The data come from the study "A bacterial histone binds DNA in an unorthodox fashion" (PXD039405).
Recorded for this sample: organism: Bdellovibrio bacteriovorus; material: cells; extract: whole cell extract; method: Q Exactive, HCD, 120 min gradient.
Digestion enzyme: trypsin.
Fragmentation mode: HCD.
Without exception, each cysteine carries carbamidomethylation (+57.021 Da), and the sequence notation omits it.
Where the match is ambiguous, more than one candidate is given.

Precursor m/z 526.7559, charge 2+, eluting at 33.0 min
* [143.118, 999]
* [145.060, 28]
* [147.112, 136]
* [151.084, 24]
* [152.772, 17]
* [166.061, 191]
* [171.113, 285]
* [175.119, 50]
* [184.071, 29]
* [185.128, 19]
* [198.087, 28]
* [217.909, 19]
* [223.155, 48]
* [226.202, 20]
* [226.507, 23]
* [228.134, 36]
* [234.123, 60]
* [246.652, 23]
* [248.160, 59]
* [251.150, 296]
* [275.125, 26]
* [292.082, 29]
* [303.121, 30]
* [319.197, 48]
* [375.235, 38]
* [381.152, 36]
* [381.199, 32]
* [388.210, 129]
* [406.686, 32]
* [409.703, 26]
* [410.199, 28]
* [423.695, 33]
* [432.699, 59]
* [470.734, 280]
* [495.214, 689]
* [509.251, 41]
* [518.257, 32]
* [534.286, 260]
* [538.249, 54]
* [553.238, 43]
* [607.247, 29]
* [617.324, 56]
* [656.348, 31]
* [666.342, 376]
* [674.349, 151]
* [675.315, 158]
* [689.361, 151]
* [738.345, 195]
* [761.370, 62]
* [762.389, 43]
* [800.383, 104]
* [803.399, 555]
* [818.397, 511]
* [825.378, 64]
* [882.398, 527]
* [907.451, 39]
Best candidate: GIGSGM[+15.9949]GGTATK, 99%
Modifications: oxidation on M6
Formula: C41H73N13O17S
Precursor error: +0.4 ppm
Bond coverage: 7 of 11
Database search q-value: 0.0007
From protein: Large ribosomal subunit protein uL15 (rplO, Q6MJ31)
Protein's organism: Bdellovibrio bacteriovorus
Order taken from the database: G1-I2, G5-M6, G7-T9
Fragment matches: 147.11 (y1 +K), 248.16 (y2 +T), 319.20 (y3 +A), 534.29 (y6 +GGT), 738.35 (y8 +GM[+15.9949]), 825.38 (y9 +S), 882.40 (y10 +G), 171.11 (b2 +GI), 228.13 (b3 +G), 617.32 (y7-CH4SO), 674.35 (y8-CH4SO), 818.40 (y10-CH4SO), 432.70 (y10-H2O²⁺), 143.12 (a2)